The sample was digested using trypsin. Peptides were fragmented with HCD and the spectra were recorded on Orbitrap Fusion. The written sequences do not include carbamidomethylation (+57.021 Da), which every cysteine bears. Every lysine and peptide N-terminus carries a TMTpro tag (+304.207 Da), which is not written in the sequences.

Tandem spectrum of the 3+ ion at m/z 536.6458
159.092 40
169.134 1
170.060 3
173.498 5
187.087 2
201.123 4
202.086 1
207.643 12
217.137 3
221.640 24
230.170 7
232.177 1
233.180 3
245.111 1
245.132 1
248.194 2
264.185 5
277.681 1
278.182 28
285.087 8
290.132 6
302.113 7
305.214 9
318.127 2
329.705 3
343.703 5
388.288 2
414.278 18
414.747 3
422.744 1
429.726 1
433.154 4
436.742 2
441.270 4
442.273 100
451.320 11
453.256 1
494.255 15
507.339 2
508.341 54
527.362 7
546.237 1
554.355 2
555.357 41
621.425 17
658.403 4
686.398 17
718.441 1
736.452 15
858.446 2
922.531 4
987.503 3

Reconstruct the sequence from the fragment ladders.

In neutral form, the 3+ precursor at m/z 536.6458 has a mass of 1606.916 Da.

y series, C-terminal end first, starting from the mass of water plus a proton (19.018):
y1 451.320: +432.302 = K(+304.21)
y2 508.341: +57.021 = G
y3 621.425: +113.084 = L/I
y4 736.452: +115.027 = D
y5 922.531: +186.079 = W
Remainder from the last y ion to MH+: 685.39 = residues left unassigned

b ions read from the N-terminal end; the starting point is a proton (1.007):
b1 442.273: +441.266 = H with the terminal +304.21
b2 555.357: +113.084 = L/I
b3 686.398: +131.041 = M
b5 987.503: +301.105 = a gap that fits D + W (order open)
What remains between the final b ion and the whole peptide (MH+, less water)? 602.41 = residues left unassigned

Sequence matched: HLMWDLGK (theoretical mass 1606.915 Da). Caveat: nothing in these steps tells L from I.

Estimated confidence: near certain, 99%
What each peak is: 159.092 [imm. W], 217.137 [int. LM-CO], 221.640 [b_1²⁺], 245.132 [int. LM], 278.182 [b_2²⁺], 290.132 [int. MW-CO], 302.113 [int. WD], 305.214 [tag ion], 318.127 [int. MW], 343.703 [b_3²⁺], 414.278 [a_1], 433.154 [int. MWD], 436.742 [b_4²⁺], 442.273 [b_1], 451.320 [y_1], 453.256 [y_5-NH3²⁺], 494.255 [b_5²⁺], 508.341 [y_2], 527.362 [a_2], 546.237 [int. LMWD], 555.357 [b_2], 621.425 [y_3], 658.403 [a_3], 686.398 [b_3], 718.441 [y_4-H2O], 736.452 [y_4], 922.531 [y_5], 987.503 [b_5]